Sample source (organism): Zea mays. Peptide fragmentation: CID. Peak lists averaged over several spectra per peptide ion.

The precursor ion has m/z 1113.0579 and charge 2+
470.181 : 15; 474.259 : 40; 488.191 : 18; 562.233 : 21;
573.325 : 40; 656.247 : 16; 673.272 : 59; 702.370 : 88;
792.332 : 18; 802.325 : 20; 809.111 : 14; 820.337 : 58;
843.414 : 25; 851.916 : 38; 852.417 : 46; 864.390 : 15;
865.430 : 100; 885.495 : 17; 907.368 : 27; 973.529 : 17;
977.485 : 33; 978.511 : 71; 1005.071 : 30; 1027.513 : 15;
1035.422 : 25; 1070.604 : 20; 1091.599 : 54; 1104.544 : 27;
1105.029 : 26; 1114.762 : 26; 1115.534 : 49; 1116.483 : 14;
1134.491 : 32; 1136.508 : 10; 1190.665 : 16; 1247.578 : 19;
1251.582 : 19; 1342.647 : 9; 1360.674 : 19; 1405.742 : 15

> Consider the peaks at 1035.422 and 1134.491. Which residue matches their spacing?
Spacing 99.069 -> valine (V), residue mass 99.068.

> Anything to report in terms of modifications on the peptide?
Negative.

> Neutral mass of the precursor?
With 1.00728 as the proton mass, (m/z − 1.00728) × 2 = 2224.101 Da.

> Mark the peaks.
- y4, 474.26
- y5 +V, 573.33
- y6 +E, 702.37
- y7 +Y, 865.43
- y8 +L, 978.51
- y9 +L, 1091.60
- y10 +V, 1190.67
- y12 +SQ, 1405.74
- y17++, 977.49
- b5, 488.19
- b7 +GQ, 673.27
- b8 +F, 820.34
- b9 +S, 907.37
- b10 +Q, 1035.42
- b11 +V, 1134.49
- b12 +L, 1247.58
- b13 +L, 1360.67
- b5-H2O, 470.18
- b7-NH3, 656.25
- b8-H2O, 802.33
- b11-H2O, 1116.48
- b13-H2O, 1342.65
- a8, 792.33
- precursor-NH3++, 1104.54
- precursor-NH3++ M+1, 1105.03

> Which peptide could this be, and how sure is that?
1. DGVSEGQFSQVLLYEVDAIR (0.99)

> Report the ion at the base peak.
m/z 865.430: y7, the last 7 residues (YEVDAIR), charge 1+.

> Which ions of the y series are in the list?
y4, y5, y6, y7, y8, y9, y10, y12 and y17.

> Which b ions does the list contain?
b5, b7, b8, b9, b10, b11, b12 and b13.

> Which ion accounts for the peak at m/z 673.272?
The annotation at m/z 673.272 is b7, which stands for the first 7 residues (DGVSEGQ), charge 1+.